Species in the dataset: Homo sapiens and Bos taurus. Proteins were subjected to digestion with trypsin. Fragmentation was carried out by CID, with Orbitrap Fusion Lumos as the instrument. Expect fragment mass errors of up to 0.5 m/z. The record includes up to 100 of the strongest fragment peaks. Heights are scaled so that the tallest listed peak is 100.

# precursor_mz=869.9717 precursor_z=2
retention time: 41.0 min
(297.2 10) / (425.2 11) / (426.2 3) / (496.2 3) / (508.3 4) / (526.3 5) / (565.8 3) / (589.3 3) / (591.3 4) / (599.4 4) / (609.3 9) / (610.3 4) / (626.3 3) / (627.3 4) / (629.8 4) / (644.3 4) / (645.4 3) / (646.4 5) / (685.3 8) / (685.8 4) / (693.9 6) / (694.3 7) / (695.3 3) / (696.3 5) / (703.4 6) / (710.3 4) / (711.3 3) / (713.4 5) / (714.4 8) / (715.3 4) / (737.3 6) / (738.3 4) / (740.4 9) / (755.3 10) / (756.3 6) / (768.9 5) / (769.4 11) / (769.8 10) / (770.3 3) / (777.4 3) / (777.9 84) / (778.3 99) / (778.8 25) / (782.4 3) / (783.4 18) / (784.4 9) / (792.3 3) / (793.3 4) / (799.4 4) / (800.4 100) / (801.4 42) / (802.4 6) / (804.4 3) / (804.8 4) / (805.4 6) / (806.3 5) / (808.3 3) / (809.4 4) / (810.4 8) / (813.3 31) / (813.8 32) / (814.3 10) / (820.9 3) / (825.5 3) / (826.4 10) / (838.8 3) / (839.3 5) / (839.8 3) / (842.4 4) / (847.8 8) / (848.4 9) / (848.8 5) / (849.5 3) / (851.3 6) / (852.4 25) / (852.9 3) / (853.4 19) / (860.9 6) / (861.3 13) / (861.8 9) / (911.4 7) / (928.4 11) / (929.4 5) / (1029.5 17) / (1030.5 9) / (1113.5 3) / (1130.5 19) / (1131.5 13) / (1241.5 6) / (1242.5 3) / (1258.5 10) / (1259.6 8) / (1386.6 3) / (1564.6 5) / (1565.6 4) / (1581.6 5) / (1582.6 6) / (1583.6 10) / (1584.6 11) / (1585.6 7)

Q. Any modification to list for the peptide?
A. Yes. To be listed: acetylation on the N-terminus and a TMT 6/10/11-plex tag on K14.

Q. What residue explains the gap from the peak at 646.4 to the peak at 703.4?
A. The spacing comes out at 57.0. That corresponds to glycine (G), residue mass 57.0.

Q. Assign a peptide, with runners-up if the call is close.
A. [+42.0106]-AAPAQQTTQPGGGK[+229.1629]R, probability 99%

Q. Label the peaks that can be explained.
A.
m/z 800.4: y6
m/z 778.3: y13^2
m/z 801.4: y6+i
m/z 813.8: y14^2
m/z 1130.5: y9
m/z 783.4: y6-17
m/z 1029.5: y8
m/z 1131.5: y9+i
m/z 928.4: y7
m/z 1258.5: y10
m/z 861.8: prec-17^2
m/z 1030.5: y8+i
m/z 784.4: y6-17+i
m/z 609.3: b6
m/z 1259.6: y10+i
m/z 685.3: y5-18
m/z 1241.5: y10-17
m/z 693.9: y11^2
m/z 703.4: y5
m/z 860.9: prec-18^2
m/z 929.4: y7+i
m/z 646.4: y4
m/z 793.3: b8-18
m/z 610.3: b6+i
m/z 591.3: b6-18
m/z 629.8: y10^2
m/z 710.3: b7
m/z 565.8: y9^2
m/z 1242.5: y10-17+i
m/z 782.4: y6-18
m/z 1386.6: y11
m/z 1113.5: y9-17
m/z 589.3: y3